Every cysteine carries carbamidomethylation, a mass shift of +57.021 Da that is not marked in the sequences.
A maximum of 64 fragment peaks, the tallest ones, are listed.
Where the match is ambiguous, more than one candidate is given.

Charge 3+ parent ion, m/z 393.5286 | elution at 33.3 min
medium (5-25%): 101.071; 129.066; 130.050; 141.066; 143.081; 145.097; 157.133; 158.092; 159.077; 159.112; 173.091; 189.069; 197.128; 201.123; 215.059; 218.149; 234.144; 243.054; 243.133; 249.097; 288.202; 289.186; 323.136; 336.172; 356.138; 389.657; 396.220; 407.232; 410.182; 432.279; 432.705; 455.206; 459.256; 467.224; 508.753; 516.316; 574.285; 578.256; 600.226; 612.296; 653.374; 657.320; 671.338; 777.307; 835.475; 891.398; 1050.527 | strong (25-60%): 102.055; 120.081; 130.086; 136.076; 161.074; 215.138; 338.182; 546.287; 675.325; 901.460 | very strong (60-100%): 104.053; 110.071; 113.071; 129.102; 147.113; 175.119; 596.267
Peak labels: 147.11 = y1 +K; 218.15 = y2 +A; 289.19 = y3 +A; 145.10 = y3^2; 516.32 = y5 +NL; 653.37 = y6 +H; 130.05 = b1 +[+42.0106]-S; 777.31 = b6; 129.10 = y1-H2O; 130.09 = y1-NH3; 201.12 = y2-NH3; 901.46 = y8-NH3; 102.06 = a1; 101.07 = imm(Q); 104.05 = imm(M); 110.07 = imm(H)
Proposed sequence: [+42.0106]-SMQHHNLAAK
ID confidence: 0.99
Calculated monoisotopic mass: 1177.5662 Da
Share of listed intensity explained: 38%
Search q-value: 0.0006
Precursor neutral mass: 1177.564 Da

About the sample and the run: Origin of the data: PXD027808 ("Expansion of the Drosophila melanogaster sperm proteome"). The sample analysed here came from Drosophila melanogaster. Experimental condition: strain: w1118; material: sperm from seminal vesicles; time: 7 days old; medium: cornmeal medium. Protease: trypsin. Spectrometer: Q Exactive.